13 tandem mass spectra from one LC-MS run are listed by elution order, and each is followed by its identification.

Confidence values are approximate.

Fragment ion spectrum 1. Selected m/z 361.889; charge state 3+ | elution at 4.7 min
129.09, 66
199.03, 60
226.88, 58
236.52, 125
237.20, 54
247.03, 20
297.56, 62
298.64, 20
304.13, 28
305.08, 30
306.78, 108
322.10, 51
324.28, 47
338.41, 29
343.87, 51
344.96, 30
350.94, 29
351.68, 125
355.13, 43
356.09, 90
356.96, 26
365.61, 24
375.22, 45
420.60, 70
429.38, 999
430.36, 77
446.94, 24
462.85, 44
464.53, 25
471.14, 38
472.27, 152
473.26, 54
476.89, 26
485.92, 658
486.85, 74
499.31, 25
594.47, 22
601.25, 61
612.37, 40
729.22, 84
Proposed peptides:
1. ILKKEPAER	high, 99%
Explained peaks:
m/z 304.13: y2 +ER
m/z 375.22: y3 +A
m/z 472.27: y4 +P
m/z 236.52: y4(2+)
m/z 601.25: y5 +E
m/z 729.22: y6 +K
m/z 429.38: y7(2+) +K
m/z 485.92: y8(2+) +L
m/z 612.37: b5
m/z 306.78: b5(2+)
m/z 473.26: y4 iso1

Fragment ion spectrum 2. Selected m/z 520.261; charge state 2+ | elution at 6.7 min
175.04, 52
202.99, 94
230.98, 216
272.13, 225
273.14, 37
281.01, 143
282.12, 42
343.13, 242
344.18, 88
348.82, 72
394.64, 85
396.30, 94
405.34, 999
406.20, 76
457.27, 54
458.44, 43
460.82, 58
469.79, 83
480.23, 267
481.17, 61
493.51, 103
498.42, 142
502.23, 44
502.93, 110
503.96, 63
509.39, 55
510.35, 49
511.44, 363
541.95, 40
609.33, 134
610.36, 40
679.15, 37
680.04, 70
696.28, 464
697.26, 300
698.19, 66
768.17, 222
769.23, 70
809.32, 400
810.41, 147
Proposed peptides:
1. TELSEHAPR	high, 99%
Explained peaks:
m/z 175.04: y1 +R
m/z 272.13: y2 +P
m/z 343.13: y3 +A
m/z 480.23: y4 +H
m/z 609.33: y5 +E
m/z 696.28: y6 +S
m/z 348.82: y6(2+)
m/z 809.32: y7 +L
m/z 405.34: y7(2+)
m/z 469.79: y8(2+) +E
m/z 230.98: b2 +TE
m/z 768.17: b7
m/z 396.30: y7-H2O(2+)
m/z 202.99: a2
m/z 511.44: parent-H2O(2+)
m/z 481.17: y4 iso1
m/z 610.36: y5 iso1
m/z 769.23: b7 iso1
m/z 810.41: y7 iso1

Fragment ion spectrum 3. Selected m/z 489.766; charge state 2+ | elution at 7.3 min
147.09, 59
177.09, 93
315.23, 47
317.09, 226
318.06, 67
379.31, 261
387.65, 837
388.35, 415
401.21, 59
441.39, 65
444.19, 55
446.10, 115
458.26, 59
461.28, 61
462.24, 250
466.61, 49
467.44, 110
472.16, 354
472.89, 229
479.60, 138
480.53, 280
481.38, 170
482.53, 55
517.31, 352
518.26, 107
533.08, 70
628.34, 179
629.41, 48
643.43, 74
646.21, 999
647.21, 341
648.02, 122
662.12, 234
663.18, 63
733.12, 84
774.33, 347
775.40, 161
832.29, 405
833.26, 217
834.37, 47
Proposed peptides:
1. GFKEAEAVK	high, 99%
Explained peaks:
m/z 147.09: y1 +K
m/z 317.09: y3 +AV
m/z 446.10: y4 +E
m/z 517.31: y5 +A
m/z 646.21: y6 +E
m/z 774.33: y7 +K
m/z 387.65: y7(2+)
m/z 461.28: y8(2+) +F
m/z 462.24: b4
m/z 533.08: b5 +A
m/z 662.12: b6 +E
m/z 733.12: b7 +A
m/z 832.29: b8 +V
m/z 444.19: b4-H2O
m/z 177.09: a2
m/z 480.53: parent-H2O(2+)
m/z 518.26: y5 iso1
m/z 647.21: y6 iso1
m/z 663.18: b6 iso1
m/z 775.40: y7 iso1
m/z 833.26: b8 iso1

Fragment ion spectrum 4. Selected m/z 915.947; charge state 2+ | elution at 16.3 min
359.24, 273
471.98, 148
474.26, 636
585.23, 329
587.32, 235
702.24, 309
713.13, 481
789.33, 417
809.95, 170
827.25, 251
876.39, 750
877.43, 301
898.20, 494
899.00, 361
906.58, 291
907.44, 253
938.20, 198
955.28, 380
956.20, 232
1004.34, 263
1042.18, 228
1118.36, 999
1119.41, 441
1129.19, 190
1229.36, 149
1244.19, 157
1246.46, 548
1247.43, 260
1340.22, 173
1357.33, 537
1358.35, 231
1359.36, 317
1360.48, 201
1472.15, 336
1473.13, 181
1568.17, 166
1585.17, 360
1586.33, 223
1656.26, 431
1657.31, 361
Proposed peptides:
1. AAEEALQNQSSDLDLAR	high, 99%
Explained peaks:
m/z 359.24: y3 +LAR
m/z 474.26: y4 +D
m/z 587.32: y5 +L
m/z 702.24: y6 +D
m/z 789.33: y7 +S
m/z 876.39: y8 +S
m/z 1004.34: y9 +Q
m/z 1118.36: y10 +N
m/z 1246.46: y11 +Q
m/z 1359.36: y12 +L
m/z 471.98: b5
m/z 585.23: b6 +L
m/z 713.13: b7 +Q
m/z 827.25: b8 +N
m/z 955.28: b9 +Q
m/z 1042.18: b10 +S
m/z 1129.19: b11 +S
m/z 1244.19: b12 +D
m/z 1357.33: b13 +L
m/z 1229.36: y11-NH3
m/z 938.20: b9-NH3
m/z 906.58: parent-H2O(2+)
m/z 877.43: y8 iso1
m/z 956.20: b9 iso1
m/z 1119.41: y10 iso1
m/z 1247.43: y11 iso1
m/z 1358.35: b13 iso1
m/z 1360.48: y12 iso1

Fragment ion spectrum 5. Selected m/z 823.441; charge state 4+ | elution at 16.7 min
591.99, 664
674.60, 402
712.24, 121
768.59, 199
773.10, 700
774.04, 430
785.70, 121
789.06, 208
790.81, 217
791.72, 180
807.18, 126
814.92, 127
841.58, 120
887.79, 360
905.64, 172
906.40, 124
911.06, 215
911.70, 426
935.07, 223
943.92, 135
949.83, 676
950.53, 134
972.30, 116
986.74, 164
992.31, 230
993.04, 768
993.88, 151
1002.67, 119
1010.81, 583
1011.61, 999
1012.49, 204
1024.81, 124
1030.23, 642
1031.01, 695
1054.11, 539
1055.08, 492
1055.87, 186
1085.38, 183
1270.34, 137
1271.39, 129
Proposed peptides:
1. MAIEDAGGKVLGKPIELVTADHQNKADIAASK	high, 99%
Explained peaks:
m/z 591.99: y11(2+)
m/z 841.58: y16(2+)
m/z 1010.81: y19(2+) +PIE
m/z 674.60: y19(3+)
m/z 807.18: y23(3+)
m/z 887.79: y26(3+) +GGK
m/z 949.83: y28(3+) +DA
m/z 1030.23: y30(3+) +IE
m/z 1054.11: y31(3+) +A
m/z 972.30: b10
m/z 1085.38: b11 +L
m/z 911.70: b18(2+)
m/z 935.07: b27(3+)

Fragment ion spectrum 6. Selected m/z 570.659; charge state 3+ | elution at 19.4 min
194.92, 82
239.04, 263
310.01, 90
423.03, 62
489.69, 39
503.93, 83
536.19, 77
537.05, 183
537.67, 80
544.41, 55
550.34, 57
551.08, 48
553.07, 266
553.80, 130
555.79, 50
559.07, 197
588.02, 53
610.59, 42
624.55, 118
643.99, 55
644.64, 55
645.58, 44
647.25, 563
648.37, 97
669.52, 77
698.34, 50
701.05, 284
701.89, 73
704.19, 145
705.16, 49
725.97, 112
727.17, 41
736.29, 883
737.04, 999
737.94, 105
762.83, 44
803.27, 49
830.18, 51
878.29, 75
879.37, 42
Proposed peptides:
1. THALLKDQVMEALLK	high, 99%
Explained peaks:
m/z 704.19: y6
m/z 803.27: y7 +V
m/z 701.05: y12(2+)
m/z 736.29: y13(2+) +A
m/z 537.05: y14(3+) +H
m/z 239.04: b2 +TH
m/z 310.01: b3 +A
m/z 423.03: b4 +L
m/z 536.19: b5 +L
m/z 503.93: b9(2+)
m/z 725.97: b13(2+)
m/z 647.25: b6-NH3
m/z 648.37: b6-NH3 iso1
m/z 705.16: y6 iso1

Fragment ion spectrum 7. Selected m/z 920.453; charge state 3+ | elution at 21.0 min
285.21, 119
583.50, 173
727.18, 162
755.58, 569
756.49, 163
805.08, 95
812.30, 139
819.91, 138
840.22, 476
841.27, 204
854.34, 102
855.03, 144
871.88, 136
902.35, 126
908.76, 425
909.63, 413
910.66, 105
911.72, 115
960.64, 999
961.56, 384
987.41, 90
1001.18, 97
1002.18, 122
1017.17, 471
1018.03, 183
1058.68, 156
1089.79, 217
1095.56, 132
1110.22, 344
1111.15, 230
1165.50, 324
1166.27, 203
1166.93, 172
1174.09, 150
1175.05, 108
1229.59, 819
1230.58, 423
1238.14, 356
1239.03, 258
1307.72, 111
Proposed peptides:
1. FHQQWLPDVTNVEPYALSDDTRK	fairly high, 90%
Explained peaks:
m/z 1165.50: y10
m/z 583.50: y10(2+)
m/z 805.08: y14(2+)
m/z 854.34: y15(2+) +V
m/z 911.72: y16(2+) +D
m/z 960.64: y17(2+) +P
m/z 1017.17: y18(2+) +L
m/z 1110.22: y19(2+) +W
m/z 1174.09: y20(2+) +Q
m/z 1238.14: y21(2+) +Q
m/z 727.18: b5
m/z 840.22: b6 +L
m/z 812.30: a6
m/z 285.21: b2 or y2-H2O
m/z 841.27: b6 iso1

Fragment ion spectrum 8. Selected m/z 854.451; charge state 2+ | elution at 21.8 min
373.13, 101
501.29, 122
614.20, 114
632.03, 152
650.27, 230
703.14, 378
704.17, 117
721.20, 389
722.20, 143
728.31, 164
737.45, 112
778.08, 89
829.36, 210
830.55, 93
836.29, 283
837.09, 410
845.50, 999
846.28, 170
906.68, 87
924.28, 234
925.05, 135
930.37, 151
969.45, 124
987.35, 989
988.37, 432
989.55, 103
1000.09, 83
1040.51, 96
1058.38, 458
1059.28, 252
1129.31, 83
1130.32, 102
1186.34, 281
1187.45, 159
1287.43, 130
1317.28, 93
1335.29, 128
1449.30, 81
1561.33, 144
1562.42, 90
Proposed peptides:
1. FSADTGAAGTTNLGALLK	high, 99%
Explained peaks:
m/z 373.13: y3 +LLK
m/z 501.29: y5 +GA
m/z 614.20: y6 +L
m/z 728.31: y7 +N
m/z 829.36: y8 +T
m/z 930.37: y9 +T
m/z 987.35: y10 +G
m/z 1058.38: y11 +A
m/z 1129.31: y12 +A
m/z 1186.34: y13 +G
m/z 1287.43: y14 +T
m/z 737.45: y16(2+) +AD
m/z 650.27: b7
m/z 721.20: b8 +A
m/z 778.08: b9 +G
m/z 1335.29: b15
m/z 969.45: y10-H2O
m/z 1040.51: y11-H2O
m/z 632.03: b7-H2O
m/z 703.14: b8-H2O
m/z 1317.28: b15-H2O
m/z 845.50: parent-H2O(2+)
m/z 704.17: b8-H2O iso1
m/z 722.20: b8 iso1
m/z 830.55: y8 iso1
m/z 988.37: y10 iso1
m/z 1059.28: y11 iso1
m/z 1187.45: y13 iso1

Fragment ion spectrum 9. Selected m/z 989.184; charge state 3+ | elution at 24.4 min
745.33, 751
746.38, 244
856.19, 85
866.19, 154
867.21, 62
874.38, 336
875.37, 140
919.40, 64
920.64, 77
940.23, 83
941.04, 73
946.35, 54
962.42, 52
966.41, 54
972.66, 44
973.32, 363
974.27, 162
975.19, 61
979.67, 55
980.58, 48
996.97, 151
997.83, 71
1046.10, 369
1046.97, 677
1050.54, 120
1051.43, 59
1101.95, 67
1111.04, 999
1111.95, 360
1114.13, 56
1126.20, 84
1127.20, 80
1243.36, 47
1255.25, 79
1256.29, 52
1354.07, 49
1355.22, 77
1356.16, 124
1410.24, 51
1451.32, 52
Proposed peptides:
1. AAIGPNTGAILM[Oxidation]EPVQGEGGIVEPPAGYLK	fairly high, 90%
Explained peaks:
m/z 745.33: y7
m/z 874.38: y8 +E
m/z 973.32: y9 +V
m/z 1050.54: y20(2+)
m/z 1356.16: y27(2+)
m/z 866.19: b10
m/z 1126.20: b12 +LM[Oxidation]
m/z 1255.25: b13 +E
m/z 940.23: b20(2+)
m/z 996.97: b21(2+) +I
m/z 1046.97: b22(2+) +V
m/z 1111.04: b23(2+) +E
m/z 1243.36: b26(2+) +PPA
m/z 1410.24: b29(2+) +GYL
m/z 1101.95: b23-H2O(2+)
m/z 856.19: y8-H2O or y17(2+)
m/z 746.38: y7 iso1
m/z 867.21: b10 iso1
m/z 875.37: y8 iso1
m/z 974.27: y9 iso1
m/z 1256.29: b13 iso1

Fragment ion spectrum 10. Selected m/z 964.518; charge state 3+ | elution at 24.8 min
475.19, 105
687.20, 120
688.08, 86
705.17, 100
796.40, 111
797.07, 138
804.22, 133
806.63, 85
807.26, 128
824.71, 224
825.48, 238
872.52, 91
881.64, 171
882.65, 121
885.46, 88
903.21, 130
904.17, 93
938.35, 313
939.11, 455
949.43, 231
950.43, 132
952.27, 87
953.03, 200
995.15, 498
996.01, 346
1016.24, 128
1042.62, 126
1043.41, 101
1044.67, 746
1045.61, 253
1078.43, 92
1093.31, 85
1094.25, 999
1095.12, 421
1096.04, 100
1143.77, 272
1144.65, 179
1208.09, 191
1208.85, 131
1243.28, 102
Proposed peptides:
1. FGGTDQVVVLNIGSQQGLEPGHVLSLAR	fairly high, 90%
Explained peaks:
m/z 949.43: y9
m/z 475.19: y9(2+)
m/z 1078.43: y10 +E
m/z 796.40: y15(2+)
m/z 824.71: y16(2+) +G
m/z 881.64: y17(2+) +I
m/z 938.35: y18(2+) +N
m/z 995.15: y19(2+) +L
m/z 1044.67: y20(2+) +V
m/z 1094.25: y21(2+) +V
m/z 1143.77: y22(2+) +V
m/z 1208.09: y23(2+) +Q
m/z 705.17: b7
m/z 804.22: b8 +V
m/z 903.21: b9 +V
m/z 1016.24: b10 +L
m/z 687.20: b7-H2O
m/z 904.17: b9 iso1
m/z 950.43: y9 iso1

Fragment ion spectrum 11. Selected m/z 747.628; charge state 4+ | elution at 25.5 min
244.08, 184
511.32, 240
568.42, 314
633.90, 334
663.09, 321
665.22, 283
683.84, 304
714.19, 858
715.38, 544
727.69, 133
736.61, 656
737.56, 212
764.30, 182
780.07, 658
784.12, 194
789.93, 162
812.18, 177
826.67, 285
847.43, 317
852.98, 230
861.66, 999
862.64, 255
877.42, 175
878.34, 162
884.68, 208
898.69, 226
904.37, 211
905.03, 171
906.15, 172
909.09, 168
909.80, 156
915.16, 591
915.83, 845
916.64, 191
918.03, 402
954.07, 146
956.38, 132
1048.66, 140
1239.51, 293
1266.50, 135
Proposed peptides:
1. YIGTFGGLSVSALYSFNRDGNEQPGLPK	fairly high, 90%
Explained peaks:
m/z 244.08: y2 +PK
m/z 511.32: y5 +PGL
m/z 663.09: y12(2+)
m/z 736.61: y13(2+) +F
m/z 780.07: y14(2+) +S
m/z 861.66: y15(2+) +Y
m/z 918.03: y16(2+) +L
m/z 665.22: y18(3+) +SA
m/z 784.12: y22(3+)
m/z 1266.50: b13
m/z 633.90: b13(2+)
m/z 1239.51: b23(2+)
m/z 909.09: y16-H2O(2+)

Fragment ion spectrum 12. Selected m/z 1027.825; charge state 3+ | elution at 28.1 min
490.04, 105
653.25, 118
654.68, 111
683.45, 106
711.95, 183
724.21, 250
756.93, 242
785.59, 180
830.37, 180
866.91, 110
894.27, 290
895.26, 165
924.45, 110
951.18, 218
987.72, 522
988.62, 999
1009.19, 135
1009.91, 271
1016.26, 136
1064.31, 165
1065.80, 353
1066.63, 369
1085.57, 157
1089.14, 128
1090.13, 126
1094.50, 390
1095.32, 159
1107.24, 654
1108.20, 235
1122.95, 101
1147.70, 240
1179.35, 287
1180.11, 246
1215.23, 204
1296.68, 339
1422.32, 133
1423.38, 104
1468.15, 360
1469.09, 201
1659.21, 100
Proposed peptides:
1. AGSQTANSAYGVGANYFGGPFGLGIAYDEVK	fairly high, 90%
Explained peaks:
m/z 490.04: y4
m/z 653.25: y5 +Y
m/z 724.21: y6 +A
m/z 894.27: y8 +GI
m/z 1064.31: y10 +GL
m/z 654.68: y12(2+) +PF
m/z 683.45: y13(2+) +G
m/z 1422.32: y14 +G
m/z 711.95: y14(2+)
m/z 785.59: y15(2+) +F
m/z 866.91: y16(2+) +Y
m/z 924.45: y17(2+) +N
m/z 987.72: y19(2+) +GA
m/z 1065.80: y21(2+) +GV
m/z 1147.70: y22(2+) +Y
m/z 951.18: b10
m/z 1107.24: b12 +GV
m/z 756.93: b16(2+)
m/z 830.37: b17(2+) +F
m/z 1009.91: b21(2+)
m/z 1094.50: b23(2+) +GL
m/z 1122.95: b24(2+) +G
m/z 1179.35: b25(2+) +I
m/z 1215.23: b26(2+) +A
m/z 1296.68: b27(2+) +Y
m/z 1468.15: b30(2+) +DEV
m/z 1085.57: b23-H2O(2+)
m/z 895.26: y8 iso1
m/z 1108.20: b12 iso1
m/z 1423.38: y14 iso1

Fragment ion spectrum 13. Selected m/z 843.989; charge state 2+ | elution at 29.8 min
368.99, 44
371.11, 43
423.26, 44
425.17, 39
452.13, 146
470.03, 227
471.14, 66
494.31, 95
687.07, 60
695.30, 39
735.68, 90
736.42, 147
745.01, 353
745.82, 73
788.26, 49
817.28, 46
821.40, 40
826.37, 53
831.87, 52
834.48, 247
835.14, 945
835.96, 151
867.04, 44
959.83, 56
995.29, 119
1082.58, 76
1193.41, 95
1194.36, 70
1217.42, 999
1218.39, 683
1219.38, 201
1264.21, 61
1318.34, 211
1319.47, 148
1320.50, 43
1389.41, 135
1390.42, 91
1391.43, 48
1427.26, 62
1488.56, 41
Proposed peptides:
1. VVVATPDALDLVAYLK	fairly high, 90%
Explained peaks:
m/z 423.26: y3 +YLK
m/z 821.40: y7
m/z 1217.42: y11
m/z 1318.34: y12 +T
m/z 1389.41: y13 +A
m/z 695.30: y13(2+)
m/z 1488.56: y14 +V
m/z 745.01: y14(2+)
m/z 368.99: b4
m/z 470.03: b5 +T
m/z 1193.41: b12
m/z 735.68: y14-H2O(2+)
m/z 452.13: b5-H2O
m/z 494.31: y4 or y9-H2O(2+)
m/z 835.14: parent-H2O(2+)
m/z 471.14: b5 iso1
m/z 1194.36: b12 iso1
m/z 1218.39: y11 iso1
m/z 1319.47: y12 iso1
m/z 1390.42: y13 iso1

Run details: The proteins were cleaved with trypsin. Recorded on LTQ Orbitrap. Low-resolution MS/MS; allow 0.5 m/z on fragment masses.